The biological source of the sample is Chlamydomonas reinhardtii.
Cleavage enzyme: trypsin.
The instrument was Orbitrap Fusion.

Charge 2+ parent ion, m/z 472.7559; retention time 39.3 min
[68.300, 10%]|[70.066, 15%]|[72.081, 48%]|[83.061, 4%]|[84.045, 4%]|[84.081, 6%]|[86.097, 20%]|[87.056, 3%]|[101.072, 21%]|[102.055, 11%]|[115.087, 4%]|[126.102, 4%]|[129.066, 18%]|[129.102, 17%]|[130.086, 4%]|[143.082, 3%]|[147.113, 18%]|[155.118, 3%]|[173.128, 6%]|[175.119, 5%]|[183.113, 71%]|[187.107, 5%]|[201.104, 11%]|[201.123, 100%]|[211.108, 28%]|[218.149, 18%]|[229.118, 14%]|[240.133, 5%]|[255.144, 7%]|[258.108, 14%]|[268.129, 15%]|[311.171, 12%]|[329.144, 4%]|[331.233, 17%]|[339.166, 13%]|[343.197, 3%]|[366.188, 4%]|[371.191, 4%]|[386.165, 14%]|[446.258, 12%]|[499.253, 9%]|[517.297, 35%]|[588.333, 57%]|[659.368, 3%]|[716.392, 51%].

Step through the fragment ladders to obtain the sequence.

The neutral mass is 943.497 Da for the 2+ precursor at m/z 472.7559.

y ions, from the C-terminus, starting at water plus a proton (19.018):
y1 147.113: +128.095 = K
y2 218.149: +71.036 = A
y3 331.233: +113.084 = L/I
y4 446.258: +115.025 = D
y5 517.297: +71.039 = A
y6 588.333: +71.036 = A
y7 659.368: +71.035 = A
y8 716.392: +57.024 = G
The last y ion falls 228.11 short of MH+, which corresponds to possibly D + L/I, or E + V, or M + P (order not shown)

The b ladder begins at 1.007 (a proton) and is read from the N-terminus:
b2 229.118: +228.111 = possibly D + L/I, or E + V, or M + P (order not shown)
b 499.253: +270.135 = possibly N + R (order not shown)

Reading, N- to C-terminus: {228.111}GAAADLAK (unresolved stretches are given as masses). I and L are not distinguished.

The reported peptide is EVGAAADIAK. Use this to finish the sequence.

- EV: calculated 228.111, observed 228.111
The peptide's calculated mass is 943.497 Da.

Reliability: 99%
Assigned peaks: {"72.081": "imm V", "84.045": "imm E-18", "84.081": "imm K-17", "86.097": "imm L/I", "101.072": "internal GA-28", "102.055": "a1", "115.087": "internal AA-28", "129.066": "internal GA", "129.102": "y1-18", "130.086": "y1-17", "143.082": "internal AA", "147.113": "y1", "201.123": "a2", "211.108": "b2-18", "218.149": "y2", "229.118": "b2", "258.108": "internal AAD", "268.129": "b3-18", "329.144": "internal AAAD", "331.233": "y3", "339.166": "b4-18", "371.191": "internal AADI", "446.258": "y4", "499.253": "b6", "517.297": "y5", "588.333": "y6", "659.368": "y7", "716.392": "y8"}